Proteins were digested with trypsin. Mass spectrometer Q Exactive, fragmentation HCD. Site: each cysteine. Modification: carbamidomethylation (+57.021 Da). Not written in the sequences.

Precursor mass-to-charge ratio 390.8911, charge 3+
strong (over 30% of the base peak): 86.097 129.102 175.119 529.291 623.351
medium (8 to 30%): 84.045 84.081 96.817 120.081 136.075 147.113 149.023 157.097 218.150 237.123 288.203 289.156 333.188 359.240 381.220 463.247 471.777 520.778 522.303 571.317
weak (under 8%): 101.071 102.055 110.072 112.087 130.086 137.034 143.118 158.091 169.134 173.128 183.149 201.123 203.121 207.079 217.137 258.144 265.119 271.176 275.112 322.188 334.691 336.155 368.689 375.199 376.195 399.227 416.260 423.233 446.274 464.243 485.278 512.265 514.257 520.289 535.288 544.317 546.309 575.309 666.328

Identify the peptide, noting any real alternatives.
IDRIEQQLR
Probability: 0.99

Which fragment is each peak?
84.05 -> immonium E-H2O; 86.10 -> immonium L/I; 101.07 -> immonium Q; 102.06 -> immonium E; 112.09 -> immonium R-NH3; 158.09 -> y1-NH3; 175.12 -> y1; 201.12 -> a2; 271.18 -> y2-NH3; 288.20 -> y2; 416.26 -> y3; 471.78 -> y7^2; 514.26 -> internal DRIE; 520.29 -> y8-H2O^2; 520.78 -> y8-NH3^2; 529.29 -> y8^2; 544.32 -> y4
Likely co-fragmented peptide: GVTYAIR/2 at m/z 390.22, with 157.10 -> b2; 258.14 -> b3; 359.24 -> y3; 522.30 -> y4; 623.35 -> y5